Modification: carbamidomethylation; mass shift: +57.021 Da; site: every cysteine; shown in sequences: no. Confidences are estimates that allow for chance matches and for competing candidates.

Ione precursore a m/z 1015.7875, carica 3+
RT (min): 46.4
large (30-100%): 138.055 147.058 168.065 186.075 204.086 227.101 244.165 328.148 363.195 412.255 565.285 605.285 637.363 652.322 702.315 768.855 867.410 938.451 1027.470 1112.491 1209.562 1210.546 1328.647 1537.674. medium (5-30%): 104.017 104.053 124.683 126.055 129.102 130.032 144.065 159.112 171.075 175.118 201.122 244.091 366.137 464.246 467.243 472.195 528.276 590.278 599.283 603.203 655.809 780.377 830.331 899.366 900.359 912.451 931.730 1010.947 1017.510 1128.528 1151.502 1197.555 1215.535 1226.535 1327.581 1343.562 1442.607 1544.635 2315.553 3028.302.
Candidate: (ac)-LREECPLDTSLCTDTNCASQSTTSTR
Estimated probability: 90%
Monoisotopic mass: 3044.3121 Da
Error: +9.4 ppm
Matched intensity: 19%
Bond coverage: 8 of 25
Taxon: Homo sapiens
Residues the ladder does not order: L1-C17, S24-T25
Peaks accounted for: 175.12 is y1; 363.20 is y3; 464.25 is y4; 565.29 is y5; 652.32 is y6; 780.38 is y7; 867.41 is y8; 938.45 is y9; 1226.54 is b10-NH3

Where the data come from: The sample was obtained from Homo sapiens. Conditions of this sample: material: ejaculated spermatozoa. The protease here was trypsin. Fragmented using HCD.